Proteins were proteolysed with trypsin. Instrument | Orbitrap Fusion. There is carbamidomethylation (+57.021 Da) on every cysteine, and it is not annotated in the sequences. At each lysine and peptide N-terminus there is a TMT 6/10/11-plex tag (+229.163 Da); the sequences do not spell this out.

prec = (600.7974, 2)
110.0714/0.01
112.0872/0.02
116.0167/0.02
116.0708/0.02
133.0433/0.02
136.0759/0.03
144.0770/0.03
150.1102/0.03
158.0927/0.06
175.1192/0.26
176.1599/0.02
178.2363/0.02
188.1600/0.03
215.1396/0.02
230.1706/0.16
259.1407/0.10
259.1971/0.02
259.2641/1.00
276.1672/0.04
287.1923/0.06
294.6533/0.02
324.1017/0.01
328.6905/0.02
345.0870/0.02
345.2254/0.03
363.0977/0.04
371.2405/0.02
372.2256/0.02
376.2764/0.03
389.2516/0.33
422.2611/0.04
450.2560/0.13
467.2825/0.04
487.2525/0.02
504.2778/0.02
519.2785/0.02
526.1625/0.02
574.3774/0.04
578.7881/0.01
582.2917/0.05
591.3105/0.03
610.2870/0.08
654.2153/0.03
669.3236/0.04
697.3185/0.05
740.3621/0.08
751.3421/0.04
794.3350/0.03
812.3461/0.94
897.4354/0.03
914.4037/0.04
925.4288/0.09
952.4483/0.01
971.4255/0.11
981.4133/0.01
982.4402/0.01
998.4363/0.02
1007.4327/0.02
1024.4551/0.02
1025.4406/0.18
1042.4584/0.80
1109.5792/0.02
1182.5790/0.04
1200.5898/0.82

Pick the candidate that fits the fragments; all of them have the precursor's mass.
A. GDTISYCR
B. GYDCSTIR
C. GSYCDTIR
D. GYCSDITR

D. Tally of matched b and y ions: 3 for A, 7 for B, 7 for C and 13 for D.

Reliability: secure
Fragment matches:
112.0872 R-17 immonium
133.0433 C(cam) immonium
136.0759 Y immonium
158.0927 y1-17
175.1192 y1
230.1706 intact tag
259.1407 y2-17
259.1971 a1
276.1672 y2
287.1923 b1
345.0870 CSD-18 internal
363.0977 CSD internal
371.2405 y3-18
372.2256 y3-17
389.2516 y3
422.2611 a2
450.2560 b2
487.2525 y4-17
504.2778 y4
526.1625 YCSD internal
582.2917 a3
591.3105 y5
610.2870 b3
669.3236 a4
697.3185 b4
751.3421 y6
794.3350 b5-18
812.3461 b5
897.4354 a6
914.4037 y7
925.4288 b6
1200.5898 precursor